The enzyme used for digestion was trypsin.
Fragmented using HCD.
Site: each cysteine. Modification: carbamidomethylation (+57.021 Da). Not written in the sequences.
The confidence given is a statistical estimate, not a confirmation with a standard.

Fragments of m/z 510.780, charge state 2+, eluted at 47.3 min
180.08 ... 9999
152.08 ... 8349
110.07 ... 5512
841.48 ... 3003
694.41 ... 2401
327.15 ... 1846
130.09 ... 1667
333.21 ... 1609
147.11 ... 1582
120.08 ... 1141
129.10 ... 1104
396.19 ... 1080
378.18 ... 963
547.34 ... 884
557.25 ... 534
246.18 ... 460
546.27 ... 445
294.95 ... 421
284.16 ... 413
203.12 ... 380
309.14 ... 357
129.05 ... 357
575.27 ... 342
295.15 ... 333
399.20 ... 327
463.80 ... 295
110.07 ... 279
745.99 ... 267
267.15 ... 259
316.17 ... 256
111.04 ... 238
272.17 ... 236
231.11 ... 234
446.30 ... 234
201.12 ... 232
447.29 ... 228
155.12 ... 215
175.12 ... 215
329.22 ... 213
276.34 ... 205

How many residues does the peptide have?
A total of 8 residues.

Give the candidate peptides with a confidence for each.
(ac)-HFFTLSVK
Probability correct: 0.99

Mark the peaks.
180.08 b1+, 152.08 a1+, 110.07 immonium H, 841.48 y7+, 694.41 y6+, 327.15 b2+, 130.09 y1-NH3+, 333.21 y3+, 147.11 y1+, 120.08 immonium F, 129.10 y1-H2O+, 396.19 internal-FFT, 378.18 internal-FFT-H2O, 547.34 y5+, 557.25 b4-H2O+, 246.18 y2+, 309.14 b2-H2O+, 575.27 b4+, 295.15 internal-FF, 267.15 internal-FF-CO, 446.30 y4+, 201.12 internal-LS

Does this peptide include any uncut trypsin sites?
There are none.

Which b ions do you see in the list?
b1, b2 and b4.

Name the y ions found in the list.
y1, y2, y3, y4, y5, y6 and y7.

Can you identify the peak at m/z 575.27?
It is b4+ at m/z 575.27: the first 4 residues (HFFT), charge 1+.